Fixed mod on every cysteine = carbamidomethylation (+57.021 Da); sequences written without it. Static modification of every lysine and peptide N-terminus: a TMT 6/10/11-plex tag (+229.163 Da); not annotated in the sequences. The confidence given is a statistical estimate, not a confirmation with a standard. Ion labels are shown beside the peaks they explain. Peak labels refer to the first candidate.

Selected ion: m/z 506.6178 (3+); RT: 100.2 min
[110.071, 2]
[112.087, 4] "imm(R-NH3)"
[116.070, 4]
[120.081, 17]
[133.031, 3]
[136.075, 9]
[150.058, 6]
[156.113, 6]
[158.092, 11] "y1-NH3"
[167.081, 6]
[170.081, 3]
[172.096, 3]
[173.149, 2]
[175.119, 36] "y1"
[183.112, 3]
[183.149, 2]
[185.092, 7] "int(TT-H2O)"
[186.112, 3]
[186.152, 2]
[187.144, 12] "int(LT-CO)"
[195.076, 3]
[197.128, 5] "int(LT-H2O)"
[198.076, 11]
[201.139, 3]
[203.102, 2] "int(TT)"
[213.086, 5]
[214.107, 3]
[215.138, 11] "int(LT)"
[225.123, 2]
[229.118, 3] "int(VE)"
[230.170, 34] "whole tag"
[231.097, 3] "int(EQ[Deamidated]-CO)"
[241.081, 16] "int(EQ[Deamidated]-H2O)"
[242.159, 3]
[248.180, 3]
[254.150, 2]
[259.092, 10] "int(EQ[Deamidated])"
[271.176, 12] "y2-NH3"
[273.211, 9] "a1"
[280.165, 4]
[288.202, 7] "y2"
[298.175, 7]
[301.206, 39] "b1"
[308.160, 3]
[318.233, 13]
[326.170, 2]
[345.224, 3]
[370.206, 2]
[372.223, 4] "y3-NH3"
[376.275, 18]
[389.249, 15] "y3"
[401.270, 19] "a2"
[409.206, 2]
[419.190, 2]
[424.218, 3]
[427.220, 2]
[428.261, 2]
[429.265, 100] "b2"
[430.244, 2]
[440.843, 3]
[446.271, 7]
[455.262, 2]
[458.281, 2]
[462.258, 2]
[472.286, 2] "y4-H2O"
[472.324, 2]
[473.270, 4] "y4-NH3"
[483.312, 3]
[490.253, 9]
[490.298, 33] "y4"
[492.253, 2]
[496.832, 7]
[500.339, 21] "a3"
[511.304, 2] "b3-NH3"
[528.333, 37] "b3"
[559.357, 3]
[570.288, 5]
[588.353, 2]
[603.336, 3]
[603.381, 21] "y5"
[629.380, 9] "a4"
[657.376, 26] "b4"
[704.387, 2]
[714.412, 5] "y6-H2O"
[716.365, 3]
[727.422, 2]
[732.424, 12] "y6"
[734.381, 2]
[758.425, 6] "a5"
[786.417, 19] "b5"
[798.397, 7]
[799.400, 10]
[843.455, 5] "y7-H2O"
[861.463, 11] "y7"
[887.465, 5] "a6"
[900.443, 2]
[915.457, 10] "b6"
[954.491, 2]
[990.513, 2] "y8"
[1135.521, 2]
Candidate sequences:
1) AQVEQ[Deamidated]ELTTLR (0.99)
PTMs: deamidation on Q5 | Explained intensity: 69% | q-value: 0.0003 | Taxon: Homo sapiens | Precursor neutral mass: 1516.832 Da

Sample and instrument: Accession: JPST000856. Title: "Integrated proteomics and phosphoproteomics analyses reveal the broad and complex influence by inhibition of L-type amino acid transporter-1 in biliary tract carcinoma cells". The analysed material came from Homo sapiens. Sample details: strain: HuCCT1; material: biliary tract cancer cells; extract: whole proteome. The sample was digested using trypsin. The mass spectrometer was Q Exactive.